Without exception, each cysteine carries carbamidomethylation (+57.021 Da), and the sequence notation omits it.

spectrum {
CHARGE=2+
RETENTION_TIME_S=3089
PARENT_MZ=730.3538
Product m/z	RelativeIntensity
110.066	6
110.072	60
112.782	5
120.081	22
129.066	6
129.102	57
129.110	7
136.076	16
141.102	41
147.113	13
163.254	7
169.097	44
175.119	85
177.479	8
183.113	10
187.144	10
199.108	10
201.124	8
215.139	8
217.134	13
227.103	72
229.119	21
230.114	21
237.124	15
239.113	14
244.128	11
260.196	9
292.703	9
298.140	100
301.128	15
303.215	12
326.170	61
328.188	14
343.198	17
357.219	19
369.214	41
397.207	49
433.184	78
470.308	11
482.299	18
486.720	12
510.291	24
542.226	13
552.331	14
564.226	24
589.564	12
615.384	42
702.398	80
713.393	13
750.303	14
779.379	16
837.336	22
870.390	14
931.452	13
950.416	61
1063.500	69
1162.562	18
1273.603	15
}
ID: APEVILSWMHYN
Assignment confidence: 90%
Mods: none; Molecular formula: C68H98N16O18S; Calculated monoisotopic mass: 1458.6966 Da; Mass error: -2.4 ppm; Protein match: Mitogen-activated protein kinase 13 (MAPK13, O15264); Taxon: Homo sapiens
Explained peaks: 110.072 is Imm-H, 136.076 is Imm-Y, 141.102 is a2, 169.097 is b2, 183.113 is int LS-H2O, 199.108 is int PE-CO, 201.124 is int LS, 227.103 is int PE, 229.119 is int EV, 298.140 is b3, 301.128 is int HY, 326.170 is int PEV, 369.214 is a4, 397.207 is b4, 433.184 is y3, 482.299 is a5, 510.291 is b5, 564.226 is y4, 750.303 is y5, 837.336 is y6, 950.416 is y7, 1063.500 is y8, 1162.562 is y9, 1273.603 is y10-H2O

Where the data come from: The sample was prepared from Homo sapiens. Fragmentation: HCD.